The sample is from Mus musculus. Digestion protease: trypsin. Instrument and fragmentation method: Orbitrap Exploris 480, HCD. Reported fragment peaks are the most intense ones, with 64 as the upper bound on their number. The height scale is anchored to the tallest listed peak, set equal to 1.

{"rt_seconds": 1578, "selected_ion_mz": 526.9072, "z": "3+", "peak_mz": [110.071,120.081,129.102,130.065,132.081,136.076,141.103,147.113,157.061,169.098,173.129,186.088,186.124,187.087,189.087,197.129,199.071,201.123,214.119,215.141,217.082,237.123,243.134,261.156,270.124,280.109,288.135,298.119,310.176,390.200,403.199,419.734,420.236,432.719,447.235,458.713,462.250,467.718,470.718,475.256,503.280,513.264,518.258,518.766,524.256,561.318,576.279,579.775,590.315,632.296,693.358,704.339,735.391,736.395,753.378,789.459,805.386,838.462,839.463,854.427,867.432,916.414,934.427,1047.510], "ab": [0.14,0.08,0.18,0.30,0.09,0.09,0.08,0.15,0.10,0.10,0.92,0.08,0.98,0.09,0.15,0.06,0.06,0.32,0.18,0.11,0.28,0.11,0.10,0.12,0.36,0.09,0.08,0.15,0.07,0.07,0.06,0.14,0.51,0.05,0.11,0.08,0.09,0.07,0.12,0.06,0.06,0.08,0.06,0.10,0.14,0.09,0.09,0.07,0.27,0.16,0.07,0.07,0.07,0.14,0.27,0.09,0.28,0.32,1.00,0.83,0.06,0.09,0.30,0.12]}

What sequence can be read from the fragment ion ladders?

With a charge of 3+, the precursor at m/z 526.9072 amounts to 1577.700 Da as a neutral molecule.

y ladder (C-terminus first), start = water + proton (19.018):
y1 147.113: +128.095 = K
y2 310.176: +163.063 = Y
y3 447.235: +137.059 = H
y4 576.279: +129.044 = E
y5 704.339: +128.060 = Q
y6 805.386: +101.047 = T
y7 934.427: +129.041 = E
y8 1047.510: +113.083 = L/I
What is left from the last y ion to MH+: 531.20 = a gap of unknown composition

From these steps alone: {531.20}LETQEHYK. Any L could be I.

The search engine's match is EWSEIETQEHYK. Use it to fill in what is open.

- EWSE: calculated 531.197, observed 531.20
The whole peptide comes to 1577.700 Da, against 1577.700 measured.

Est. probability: 0.99
Assignments:
y7: 934.427
y6: 805.386
y1-H2O: 129.102
y10 2+: 632.296
b2-H2O: 298.119
y1: 147.113
immonium H: 110.071
y8 2+: 524.256
y8: 1047.510
y3: 447.235
immonium Y: 136.076
y4: 576.279
y7-H2O: 916.414
a2: 288.135
y7-H2O 2+: 458.713
y2: 310.176
y9-H2O 2+: 579.775
y7 2+: 467.718
y5: 704.339
y6 2+: 403.199
Probable co-eluting peptide: SITYSLENK, 2+, precursor 527.78. Ions: b2 201.123, y2 261.156, y3 390.200, y4 503.280, y5 590.315, y6 753.378, y7 854.427